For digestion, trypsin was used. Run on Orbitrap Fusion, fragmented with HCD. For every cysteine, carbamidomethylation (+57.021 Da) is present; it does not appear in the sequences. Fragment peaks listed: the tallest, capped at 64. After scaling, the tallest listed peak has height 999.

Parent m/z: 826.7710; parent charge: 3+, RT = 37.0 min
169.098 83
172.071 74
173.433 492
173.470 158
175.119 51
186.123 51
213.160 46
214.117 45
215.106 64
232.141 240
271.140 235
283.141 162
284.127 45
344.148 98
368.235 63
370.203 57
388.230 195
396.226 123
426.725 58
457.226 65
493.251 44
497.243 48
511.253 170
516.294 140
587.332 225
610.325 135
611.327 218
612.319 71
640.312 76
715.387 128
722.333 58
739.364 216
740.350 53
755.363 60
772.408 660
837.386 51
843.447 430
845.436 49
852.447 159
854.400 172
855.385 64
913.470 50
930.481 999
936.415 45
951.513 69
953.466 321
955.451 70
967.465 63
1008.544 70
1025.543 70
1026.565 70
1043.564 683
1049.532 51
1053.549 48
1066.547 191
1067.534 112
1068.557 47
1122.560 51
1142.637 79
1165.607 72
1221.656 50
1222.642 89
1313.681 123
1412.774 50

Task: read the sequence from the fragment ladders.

Given a precursor m/z of 826.7710 and a charge of 3+, the neutral mass equals 2477.291 Da.

For the y series, read from the C-terminus and start from water plus a proton (19.018):
y1 175.119: +156.101 = R
y2 232.141: +57.022 = G
y? 388.230: +156.089 = tentatively R, or G + V, order unknown
y? 516.294: +128.064 = Q
y? 587.332: +71.038 = A
y? 715.387: +128.055 = Q
y? 772.408: +57.021 = G
y? 843.447: +71.039 = A
y? 930.481: +87.034 = S
y? 1043.564: +113.083 = L/I
y? 1142.637: +99.073 = V
y? 1313.681: +171.044 = a gap (residues unknown)
MH+ - last y ion: 1164.62 = a gap (residues unknown)

b series read N-terminus first; origin at a proton (1.007):
b2 215.106: +214.099 = tentatively D + V, order unknown
b? 497.243: +282.137 = a gap (residues unknown)
b? 610.325: +113.082 = L/I
b? 854.400: +244.075 = tentatively D + E, or M(+15.99) + P, order unknown
b? 953.466: +99.066 = V
b? 1066.547: +113.081 = L/I
b? 1165.607: +99.060 = V
b? 1222.642: +57.035 = G

Joining the ladders at b 1222.642 and y 1142.637: 114.03 = N

The steps fix {214.099}{282.137}L{244.075}VLVGNVLSAGQAQ{156.089}GR, where a mass stands for residues that they leave open. Each L may be isoleucine.

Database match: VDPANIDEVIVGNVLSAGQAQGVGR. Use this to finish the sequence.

The gap of 214.099 is VD, calculated 214.095.
The gap of 282.137 is PAN, calculated 282.133.
The gap of 244.075 is DE, calculated 244.070.
The gap of 156.089 is GV, calculated 156.090.
Its calculated mass is 2477.287 Da, and the precursor gives 2477.291.

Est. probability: 99%
Matched peaks: 169.10 is internal PA | 172.07 is internal GN | 175.12 is y1 | 213.16 is internal VI | 215.11 is b2 | 232.14 is y2 | 271.14 is internal VGN | 283.14 is internal PAN | 284.13 is internal DPA | 344.15 is internal DEV | 388.23 is y4 | 396.23 is internal PANI | 457.23 is y10-17^2 | 497.24 is b5 | 511.25 is internal PANID | 516.29 is y5 | 587.33 is y6 | 610.33 is b6 | 715.39 is y7 | 772.41 is y8 | 843.45 is y9 | 854.40 is b8 | 913.47 is y10-17 | 930.48 is y10 | 953.47 is b9 | 1025.54 is y11-18 | 1043.56 is y11 | 1049.53 is b10-17 | 1066.55 is b10 | 1142.64 is y12 | 1165.61 is b11 | 1222.64 is b12 | 1313.68 is y14 | 1412.77 is y15